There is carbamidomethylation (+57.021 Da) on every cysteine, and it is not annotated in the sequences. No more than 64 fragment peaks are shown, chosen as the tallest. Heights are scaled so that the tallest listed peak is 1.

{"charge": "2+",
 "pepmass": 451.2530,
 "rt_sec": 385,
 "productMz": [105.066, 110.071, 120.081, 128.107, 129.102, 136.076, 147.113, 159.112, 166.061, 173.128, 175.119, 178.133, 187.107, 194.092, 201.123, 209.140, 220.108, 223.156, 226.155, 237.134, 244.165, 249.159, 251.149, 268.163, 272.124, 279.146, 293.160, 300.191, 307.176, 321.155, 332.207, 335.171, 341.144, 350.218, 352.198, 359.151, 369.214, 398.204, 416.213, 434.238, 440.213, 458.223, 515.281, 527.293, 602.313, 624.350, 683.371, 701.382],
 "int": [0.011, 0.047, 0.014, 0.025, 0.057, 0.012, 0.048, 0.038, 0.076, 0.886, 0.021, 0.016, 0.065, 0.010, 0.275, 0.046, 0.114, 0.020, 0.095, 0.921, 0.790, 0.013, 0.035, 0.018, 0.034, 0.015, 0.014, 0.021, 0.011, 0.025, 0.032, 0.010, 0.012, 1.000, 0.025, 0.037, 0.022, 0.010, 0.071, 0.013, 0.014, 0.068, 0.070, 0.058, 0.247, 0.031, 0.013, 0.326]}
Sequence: SIVSVGDPK
Chance of being right: 99%
Also possible: none found
PTMs: none; Molecular formula: C39H68N10O14; Calculated mass: 900.4916 Da; Mass error: -0.2 ppm; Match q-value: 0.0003; Observed mass: 900.491 Da
Annotated peaks:
147.113 → y1
244.165 → y2
416.213 → y4
515.281 → y5
602.313 → y6
701.382 → y7
201.123 → b2
300.191 → b3
129.102 → y1-H2O
226.155 → y2-H2O
398.204 → y4-H2O
683.371 → y7-H2O
369.214 → b4-H2O
173.128 → a2
159.112 → internal VS-CO
187.107 → internal VS
272.124 → internal VGD

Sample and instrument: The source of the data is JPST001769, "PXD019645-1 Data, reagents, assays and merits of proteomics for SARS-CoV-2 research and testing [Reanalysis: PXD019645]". Cell line proteomes, likely fractionated for deep coverage and in part stable isotope labelled; LC-MS/MS on Orbitrap Fusion Lumos; reprocessed with MaxQuant. Protein cleavage by trypsin. Source instrument: Orbitrap Fusion Lumos.